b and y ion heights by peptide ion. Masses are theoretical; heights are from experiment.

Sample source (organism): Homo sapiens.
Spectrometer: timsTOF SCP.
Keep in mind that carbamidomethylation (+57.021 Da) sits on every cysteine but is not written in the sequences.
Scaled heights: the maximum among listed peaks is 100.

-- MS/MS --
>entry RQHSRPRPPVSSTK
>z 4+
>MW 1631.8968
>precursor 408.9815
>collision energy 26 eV
- 248.160;59 (y2)
- 285.167;94 (b2)
- 422.225;100 (y4)
- 422.226;86 (b3)
- 459.760;66 (b7++)
- 509.258;40 (b4)
- 521.293;32 (y5)
- 556.813;65 (b9++)
- 562.830;66 (y10++)
- 618.346;47 (y6)
- 649.863;45 (b11++)
- 674.876;51 (y12++)
- 693.379;29 (b12++)
- 715.398;42 (y7)
- 743.903;73 (b13++)

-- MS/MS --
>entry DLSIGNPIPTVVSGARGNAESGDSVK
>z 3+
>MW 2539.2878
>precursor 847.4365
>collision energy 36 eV
- 316.150;73 (b3)
- 486.256;63 (b5)
- 600.299;64 (b6)
- 624.302;73 (y13++)
- 667.818;62 (y14++)
- 697.352;89 (b7)
- 865.937;56 (y18++)
- 922.479;86 (y19++)
- 971.005;14 (y20++)
- 1028.027;100 (y21++)
- 1056.538;46 (y22++)

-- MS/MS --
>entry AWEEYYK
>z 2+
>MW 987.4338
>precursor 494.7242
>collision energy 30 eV
- 258.124;17 (b2)
- 310.176;31 (y2)
- 387.166;6 (b3)
- 473.239;38 (y3)
- 516.209;7 (b4)
- 602.282;29 (y4)
- 679.272;3 (b5)
- 731.325;100 (y5)
- 842.336;2 (b6)
- 917.404;14 (y6)

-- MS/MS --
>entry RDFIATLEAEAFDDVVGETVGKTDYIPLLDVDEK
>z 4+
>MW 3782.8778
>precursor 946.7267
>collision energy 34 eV
- 464.753;66 (y8++)
- 509.272;70 (b9++)
- 682.846;77 (b12++)
- 704.373;47 (b6)
- 797.873;94 (b14++)
- 817.457;10 (b7)
- 847.407;47 (b15++)
- 928.499;19 (y8)
- 946.499;27 (b8)
- 968.002;100 (y17++)
- 996.512;70 (y18++)
- 1290.627;93 (b24++)